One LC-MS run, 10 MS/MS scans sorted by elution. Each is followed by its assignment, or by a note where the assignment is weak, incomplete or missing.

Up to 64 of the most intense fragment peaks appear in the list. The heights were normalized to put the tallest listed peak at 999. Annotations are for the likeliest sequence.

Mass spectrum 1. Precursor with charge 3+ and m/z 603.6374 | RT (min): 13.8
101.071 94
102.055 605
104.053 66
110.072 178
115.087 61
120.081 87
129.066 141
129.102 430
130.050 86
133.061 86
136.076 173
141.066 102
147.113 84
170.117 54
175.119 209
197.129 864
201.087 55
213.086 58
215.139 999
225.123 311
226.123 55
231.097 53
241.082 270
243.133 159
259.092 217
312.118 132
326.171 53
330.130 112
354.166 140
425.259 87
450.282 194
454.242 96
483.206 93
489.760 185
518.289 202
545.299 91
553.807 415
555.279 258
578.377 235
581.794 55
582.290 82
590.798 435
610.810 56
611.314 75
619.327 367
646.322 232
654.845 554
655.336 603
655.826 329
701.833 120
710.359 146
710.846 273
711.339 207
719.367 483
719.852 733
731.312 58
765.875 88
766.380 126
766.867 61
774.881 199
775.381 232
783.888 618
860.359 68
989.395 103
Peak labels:
| m/z | ion |
|---|---|
| 101.071 | internal AG-CO |
| 102.055 | a1 |
| 104.053 | Imm-M |
| 120.081 | Imm-F |
| 129.066 | internal AG |
| 129.102 | y1-H2O |
| 147.113 | y1 |
| 201.087 | internal EA |
| 215.139 | a2 |
| 225.123 | b2-H2O |
| 231.097 | internal EE-CO |
| 241.082 | internal EE-H2O |
| 243.133 | b2 |
| 259.092 | internal EE |
| 312.118 | internal EEA-H2O |
| 330.130 | internal EEA |
| 354.166 | b3-H2O |
| 425.259 | y6²⁺ |
| 450.282 | y3 |
| 483.206 | b4-H2O |
| 518.289 | y8²⁺ |
| 545.299 | y9-NH3²⁺ |
| 553.807 | y9²⁺ |
| 578.377 | y4 |
| 610.810 | y10-NH3²⁺ |
| 611.314 | y10-NH3²⁺ isotope |
| 619.327 | y10²⁺ |
| 654.845 | y11²⁺ |
| 710.359 | y12-H2O²⁺ |
| 719.367 | y12²⁺ |
| 774.881 | y13-H2O²⁺ |
| 775.381 | y13-NH3²⁺ |
| 783.888 | y13²⁺ |
Top candidate: ELEEAMAGERDKFRK, almost certain, 99%

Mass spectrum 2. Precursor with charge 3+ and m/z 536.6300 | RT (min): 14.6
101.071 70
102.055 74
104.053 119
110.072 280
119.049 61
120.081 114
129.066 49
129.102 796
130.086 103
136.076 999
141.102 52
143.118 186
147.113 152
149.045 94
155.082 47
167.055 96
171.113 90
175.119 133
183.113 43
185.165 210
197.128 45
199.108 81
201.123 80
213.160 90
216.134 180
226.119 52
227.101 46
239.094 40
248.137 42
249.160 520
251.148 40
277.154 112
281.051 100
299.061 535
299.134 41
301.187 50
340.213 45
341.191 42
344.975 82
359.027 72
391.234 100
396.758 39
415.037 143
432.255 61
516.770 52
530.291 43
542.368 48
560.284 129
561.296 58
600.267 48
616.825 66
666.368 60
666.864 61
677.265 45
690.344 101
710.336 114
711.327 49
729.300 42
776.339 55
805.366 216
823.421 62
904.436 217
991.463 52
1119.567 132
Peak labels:
| m/z | ion |
|---|---|
| 102.055 | Imm-E |
| 129.102 | y1-H2O |
| 130.086 | y1-NH3 |
| 136.076 | Imm-Y |
| 147.113 | y1 |
| 249.160 | a2 |
| 277.154 | b2 |
| 432.255 | y3 |
| 516.770 | y8²⁺ |
| 560.284 | y9²⁺ |
| 561.296 | y4 |
| 616.825 | y10²⁺ |
| 666.368 | y11²⁺ |
| 666.864 | y11²⁺ isotope |
| 690.344 | y5 |
| 805.366 | y6 |
| 904.436 | y7 |
| 1119.567 | y9 |
Top candidate: YIVISKVDEEERK, highly likely, 90%

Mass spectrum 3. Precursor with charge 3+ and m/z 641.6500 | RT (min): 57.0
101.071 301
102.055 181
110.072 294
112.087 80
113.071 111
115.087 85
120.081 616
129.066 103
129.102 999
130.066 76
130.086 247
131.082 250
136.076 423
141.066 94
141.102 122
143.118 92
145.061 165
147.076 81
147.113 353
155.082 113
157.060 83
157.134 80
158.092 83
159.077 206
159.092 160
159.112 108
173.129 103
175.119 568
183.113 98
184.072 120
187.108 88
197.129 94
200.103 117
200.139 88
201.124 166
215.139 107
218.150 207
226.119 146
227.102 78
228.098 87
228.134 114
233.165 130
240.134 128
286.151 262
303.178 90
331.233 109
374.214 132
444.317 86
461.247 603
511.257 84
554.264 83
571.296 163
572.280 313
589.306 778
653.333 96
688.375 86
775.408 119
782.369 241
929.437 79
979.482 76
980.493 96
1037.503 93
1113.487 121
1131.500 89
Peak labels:
| m/z | ion |
|---|---|
| 102.055 | Imm-E |
| 129.102 | y1-H2O |
| 130.086 | y1-NH3 |
| 131.082 | a2 |
| 141.066 | b2-H2O |
| 147.113 | y1 |
| 159.077 | b2 |
| 200.139 | y2-H2O |
| 201.124 | y2-NH3 |
| 218.150 | y2 |
| 228.098 | b3-H2O |
| 331.233 | y3 |
| 444.317 | y4 |
Top candidate: ASSGGGGGGLM[Oxidation]EEMNKLLAK, about even, 50%; alternatively ASSGGGGGGLMEEM[Oxidation]NKLLAK, less likely, 35%

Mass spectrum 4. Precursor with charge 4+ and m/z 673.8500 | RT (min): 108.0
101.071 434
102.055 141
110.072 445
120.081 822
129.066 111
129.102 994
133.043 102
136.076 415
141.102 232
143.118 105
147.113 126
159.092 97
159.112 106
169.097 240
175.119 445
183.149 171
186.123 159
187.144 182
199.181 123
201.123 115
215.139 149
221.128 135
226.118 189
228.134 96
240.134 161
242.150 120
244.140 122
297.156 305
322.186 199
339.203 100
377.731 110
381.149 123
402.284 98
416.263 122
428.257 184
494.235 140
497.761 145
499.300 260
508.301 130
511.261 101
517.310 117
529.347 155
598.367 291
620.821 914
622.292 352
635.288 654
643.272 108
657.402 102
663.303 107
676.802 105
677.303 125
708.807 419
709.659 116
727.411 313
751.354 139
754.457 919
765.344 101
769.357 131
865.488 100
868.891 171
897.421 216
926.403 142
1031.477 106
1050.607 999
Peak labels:
| m/z | ion |
|---|---|
| 101.071 | Imm-Q |
| 102.055 | Imm-E |
| 110.072 | Imm-H |
| 133.043 | Imm-C(cam) |
| 175.119 | y1 |
| 297.156 | internal PAQ |
| 339.203 | internal PQL |
| 377.731 | y6²⁺ |
| 416.263 | y3 |
| 497.761 | b9²⁺ |
| 529.347 | y4 |
| 635.288 | b11²⁺ |
| 657.402 | y5 |
| 708.807 | b12²⁺ |
| 754.457 | y6 |
| 765.344 | b13²⁺ |
| 865.488 | y7-NH3 |
| 897.421 | b16-NH3²⁺ |
| 1050.607 | y9 |
Top candidate: KIEAAHC[Carbamidomethyl]LAC[Carbamidomethyl]DM[Oxidation]LIPAQPQLLQR, highly likely, 90%

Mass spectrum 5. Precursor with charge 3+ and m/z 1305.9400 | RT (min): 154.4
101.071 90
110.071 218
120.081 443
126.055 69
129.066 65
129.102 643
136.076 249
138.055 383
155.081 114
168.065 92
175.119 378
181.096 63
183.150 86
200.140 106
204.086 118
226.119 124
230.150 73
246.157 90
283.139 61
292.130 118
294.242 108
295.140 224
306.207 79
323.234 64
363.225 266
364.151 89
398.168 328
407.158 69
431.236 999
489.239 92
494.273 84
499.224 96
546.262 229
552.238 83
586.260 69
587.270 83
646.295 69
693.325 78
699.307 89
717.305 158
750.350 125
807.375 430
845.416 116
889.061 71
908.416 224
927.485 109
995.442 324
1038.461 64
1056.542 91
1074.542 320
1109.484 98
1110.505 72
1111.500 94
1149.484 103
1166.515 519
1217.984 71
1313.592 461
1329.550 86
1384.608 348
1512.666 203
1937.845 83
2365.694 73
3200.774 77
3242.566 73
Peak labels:
| m/z | ion |
|---|---|
| 101.071 | Imm-Q |
| 120.081 | Imm-F |
| 129.066 | internal GA |
| 136.076 | Imm-Y |
| 155.081 | internal PG |
| 175.119 | y1 |
| 226.119 | internal PGA |
| 230.150 | b2 |
| 246.157 | y2 |
| 283.139 | internal PGAG |
| 292.130 | internal YQ |
| 364.151 | internal TFD |
| 398.168 | internal PGAGD |
| 407.158 | internal DYQ |
| 431.236 | y4 |
| 546.262 | y5 |
| 693.325 | y6 |
| 750.350 | y7 |
| 807.375 | y8 |
| 908.416 | y9 |
| 927.485 | b10 |
| 995.442 | y10 |
| 1056.542 | b11-H2O |
| 1074.542 | b11 |
| 1109.484 | y11 |
| 1110.505 | y21-H2O²⁺ |
| 1149.484 | y12-NH3 |
| 1166.515 | y12 |
| 1313.592 | y13 |
| 1384.608 | y14 |
| 1512.666 | y15 |
Top candidate: TKKPGAGDTAFPGTGGFSATFDYQQAFGNSTGGFDGQAR with an M+1 precursor, highly likely, 90%

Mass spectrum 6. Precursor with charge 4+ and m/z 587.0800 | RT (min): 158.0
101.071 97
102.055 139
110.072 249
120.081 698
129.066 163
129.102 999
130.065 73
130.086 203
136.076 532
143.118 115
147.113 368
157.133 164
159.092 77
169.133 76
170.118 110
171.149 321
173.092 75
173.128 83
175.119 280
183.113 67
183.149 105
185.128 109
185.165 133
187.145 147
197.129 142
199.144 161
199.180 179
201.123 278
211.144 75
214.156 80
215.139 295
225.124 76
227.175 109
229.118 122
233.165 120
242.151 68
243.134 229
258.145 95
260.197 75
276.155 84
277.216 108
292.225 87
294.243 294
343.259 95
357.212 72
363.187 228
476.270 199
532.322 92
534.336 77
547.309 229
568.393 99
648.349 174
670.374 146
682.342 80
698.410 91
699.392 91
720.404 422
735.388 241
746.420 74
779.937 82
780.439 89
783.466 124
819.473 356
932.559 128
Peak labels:
| m/z | ion |
|---|---|
| 102.055 | Imm-E |
| 129.102 | y1-H2O |
| 130.086 | y1-NH3 |
| 147.113 | y1 |
| 173.092 | y3-H2O²⁺ |
| 258.145 | y2-H2O |
| 276.155 | y2 |
| 357.212 | b3 |
| 363.187 | y3 |
| 476.270 | y4 |
| 547.309 | y5 |
| 648.349 | y6 |
| 670.374 | b6 |
| 735.388 | y7 |
| 783.466 | b7 |
Top candidate: LKDLEALLNSKEAALSTALSEK with an M+1 precursor, highly likely, 90%

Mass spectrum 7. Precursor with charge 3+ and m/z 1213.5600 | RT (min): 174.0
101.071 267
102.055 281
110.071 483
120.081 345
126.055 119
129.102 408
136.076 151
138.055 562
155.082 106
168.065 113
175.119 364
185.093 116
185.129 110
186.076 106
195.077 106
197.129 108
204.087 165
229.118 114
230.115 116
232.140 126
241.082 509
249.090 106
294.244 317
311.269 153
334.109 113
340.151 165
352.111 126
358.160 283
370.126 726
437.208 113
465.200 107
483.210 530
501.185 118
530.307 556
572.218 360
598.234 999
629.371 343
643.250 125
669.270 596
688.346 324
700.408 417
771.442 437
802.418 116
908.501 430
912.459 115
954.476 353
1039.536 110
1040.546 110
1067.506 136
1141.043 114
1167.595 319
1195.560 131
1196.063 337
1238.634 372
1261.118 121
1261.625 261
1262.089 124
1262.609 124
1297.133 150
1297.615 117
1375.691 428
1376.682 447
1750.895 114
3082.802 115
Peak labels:
| m/z | ion |
|---|---|
| 101.071 | a1 |
| 102.055 | Imm-E |
| 110.071 | Imm-H |
| 120.081 | Imm-F |
| 175.119 | y1 |
| 185.129 | internal AL |
| 229.118 | internal LD |
| 230.115 | a2 |
| 232.140 | y2 |
| 241.082 | b2-NH3 |
| 340.151 | internal ELD-H2O |
| 358.160 | internal ELD |
| 370.126 | b3-NH3 |
| 483.210 | b4-NH3 |
| 530.307 | y5 |
| 598.234 | b5-NH3 |
| 629.371 | y6 |
| 669.270 | b6-NH3 |
| 688.346 | y13²⁺ |
| 700.408 | y7 |
| 771.442 | y8 |
| 908.501 | y9 |
| 954.476 | y19²⁺ |
| 1039.536 | y10 |
| 1040.546 | y10 isotope |
| 1067.506 | y21-H2O²⁺ |
| 1141.043 | y22²⁺ |
| 1167.595 | y11 |
| 1196.063 | y23-H2O²⁺ |
| 1238.634 | y12 |
| 1261.625 | y24²⁺ |
| 1297.133 | y25²⁺ |
| 1375.691 | y13 |
| 1376.682 | y13 isotope |
Top candidate: QEELDAMTQALQEQ[Deamidated]DSAFGAVHAQMHAAVGQLGR, about even, 50%; alternatively QEELDAMTQALQ[Deamidated]EQDSAFGAVHAQMHAAVGQLGR, less likely, 15%; alternatively QEELDAMTQALQEQDSAFGAVHAQMHAAVGQLGR with an M+1 precursor, less likely, 10%; alternatively Q[Deamidated]EELDAMTQALQEQDSAFGAVHAQMHAAVGQLGR, less likely, 5%; alternatively none of these, less likely, 20%

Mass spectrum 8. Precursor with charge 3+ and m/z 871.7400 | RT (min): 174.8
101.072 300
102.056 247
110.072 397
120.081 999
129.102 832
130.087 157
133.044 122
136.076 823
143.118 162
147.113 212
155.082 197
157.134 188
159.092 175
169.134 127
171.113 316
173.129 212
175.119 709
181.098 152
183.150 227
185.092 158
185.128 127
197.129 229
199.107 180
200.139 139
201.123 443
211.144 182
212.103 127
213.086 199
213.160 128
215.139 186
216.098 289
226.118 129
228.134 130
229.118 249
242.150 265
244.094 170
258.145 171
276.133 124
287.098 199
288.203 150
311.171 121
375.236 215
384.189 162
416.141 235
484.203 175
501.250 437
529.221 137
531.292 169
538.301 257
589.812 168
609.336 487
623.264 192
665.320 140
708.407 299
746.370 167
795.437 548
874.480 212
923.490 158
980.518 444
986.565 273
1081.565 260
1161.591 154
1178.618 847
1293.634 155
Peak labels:
| m/z | ion |
|---|---|
| 101.072 | Imm-Q |
| 102.056 | Imm-E |
| 120.081 | Imm-F |
| 136.076 | Imm-Y |
| 143.118 | internal VA-CO |
| 171.113 | internal VA |
| 173.129 | internal LS-CO |
| 175.119 | y1 |
| 181.098 | internal PT-H2O |
| 185.092 | internal DP-CO |
| 199.107 | internal PT |
| 201.123 | internal LS |
| 213.086 | internal DP |
| 216.098 | internal TN |
| 244.094 | internal NE |
| 258.145 | internal SVA |
| 276.133 | internal FQ |
| 287.098 | b3 |
| 288.203 | y2 |
| 375.236 | y3 |
| 384.189 | internal PTGQ |
| 416.141 | b4 |
| 529.221 | b5 |
| 538.301 | y4 |
| 589.812 | y11²⁺ |
| 609.336 | y5 |
| 708.407 | y6 |
| 795.437 | y7 |
| 923.490 | y8 |
| 980.518 | y9 |
| 1081.565 | y10 |
| 1161.591 | y11-NH3 |
| 1178.618 | y11 |
| 1293.634 | y12 |
Top candidate: N[Deamidated]GNELSDFQTNVDPTGQSVAYSIR, more likely than not, 80%; alternatively NGN[Deamidated]ELSDFQTNVDPTGQSVAYSIR, less likely, 15%

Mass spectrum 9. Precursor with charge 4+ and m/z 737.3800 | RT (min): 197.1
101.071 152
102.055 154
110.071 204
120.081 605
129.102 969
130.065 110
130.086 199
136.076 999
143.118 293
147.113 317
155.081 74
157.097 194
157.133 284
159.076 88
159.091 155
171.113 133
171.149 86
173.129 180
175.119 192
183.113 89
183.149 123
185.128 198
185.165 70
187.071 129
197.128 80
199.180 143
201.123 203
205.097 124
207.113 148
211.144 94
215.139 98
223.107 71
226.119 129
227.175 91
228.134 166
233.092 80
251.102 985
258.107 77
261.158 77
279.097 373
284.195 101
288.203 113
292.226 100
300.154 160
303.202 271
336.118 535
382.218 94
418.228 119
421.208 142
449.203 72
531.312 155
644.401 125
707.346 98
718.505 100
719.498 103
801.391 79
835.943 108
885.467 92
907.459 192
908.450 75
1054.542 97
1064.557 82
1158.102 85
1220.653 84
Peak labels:
| m/z | ion |
|---|---|
| 101.071 | Imm-Q |
| 102.055 | Imm-E |
| 110.071 | Imm-H |
| 129.102 | y1-H2O |
| 130.086 | y1-NH3 |
| 136.076 | Imm-Y |
| 147.113 | y1 |
| 251.102 | a2 |
| 258.107 | internal ADA |
| 279.097 | b2 |
| 284.195 | internal GIL |
| 300.154 | internal LAD |
| 303.202 | y3 |
| 336.118 | b3 |
| 418.228 | y4 |
| 421.208 | a4 |
| 449.203 | b4 |
| 531.312 | y5 |
| 644.401 | y6 |
| 835.943 | y15²⁺ |
| 1064.557 | y19²⁺ |
| 1220.653 | y11 |
Top candidate: N[Deamidated]YGILADATEQVGQHKDAYQVILDGVK, highly likely, 90%

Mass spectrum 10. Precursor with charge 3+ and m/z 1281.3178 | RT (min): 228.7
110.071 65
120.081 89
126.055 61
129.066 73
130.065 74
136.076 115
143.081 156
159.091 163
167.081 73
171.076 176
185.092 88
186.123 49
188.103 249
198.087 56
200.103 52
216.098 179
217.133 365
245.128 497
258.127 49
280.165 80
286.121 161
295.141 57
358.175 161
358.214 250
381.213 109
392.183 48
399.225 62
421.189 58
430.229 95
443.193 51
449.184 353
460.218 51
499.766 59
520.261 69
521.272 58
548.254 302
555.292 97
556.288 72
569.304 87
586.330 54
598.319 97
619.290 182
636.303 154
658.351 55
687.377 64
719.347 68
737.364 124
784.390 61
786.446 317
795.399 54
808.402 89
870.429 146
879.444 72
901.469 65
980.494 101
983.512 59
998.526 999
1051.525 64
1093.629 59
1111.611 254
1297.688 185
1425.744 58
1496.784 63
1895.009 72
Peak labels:
| m/z | ion |
|---|---|
| 110.071 | Imm-H |
| 120.081 | Imm-F |
| 136.076 | Imm-Y |
| 159.091 | Imm-W |
| 167.081 | internal PS-H2O |
| 185.092 | internal PS |
| 186.123 | y2-H2O |
| 188.103 | a2 |
| 198.087 | b2-H2O |
| 200.103 | internal AQ |
| 216.098 | b2 |
| 217.133 | internal PF-CO |
| 245.128 | internal PF |
| 295.141 | b3-H2O |
| 358.214 | internal PFL |
| 392.183 | internal LYD |
| 399.225 | internal PSLT |
| 430.229 | y4 |
| 443.193 | b4-NH3 |
| 460.218 | b4 |
| 499.766 | y9²⁺ |
| 521.272 | internal PFLY |
| 555.292 | b5-H2O |
| 569.304 | y5-NH3 |
| 586.330 | y5 |
| 598.319 | internal PSLTAQ |
| 636.303 | internal PFLYD |
| 687.377 | y6 |
| 786.446 | y7 |
| 808.402 | b14-NH3²⁺ |
| 901.469 | y8 |
| 998.526 | y9 |
| 1111.611 | y10 |
| 1297.688 | y11 |
| 1425.744 | y12 |
| 1496.784 | y13 |
| 1895.009 | y17 |
Top candidate: NTPFLYDLVM[Oxidation]THALEWPSLTAQWLPDVTRPEGK, highly likely, 90%

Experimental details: The sample material stems from Homo sapiens. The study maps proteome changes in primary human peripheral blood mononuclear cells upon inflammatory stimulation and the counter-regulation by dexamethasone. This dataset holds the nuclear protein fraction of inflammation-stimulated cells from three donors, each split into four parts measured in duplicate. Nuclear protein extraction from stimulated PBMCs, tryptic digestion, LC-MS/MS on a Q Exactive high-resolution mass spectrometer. Recorded for this sample: material: peripheral blood mononuclear cells; treatment: inflammatory stimulation; extract: nuclear proteins; method: Q Exactive LC-MS/MS. The protease used was trypsin. Fragmentation = HCD.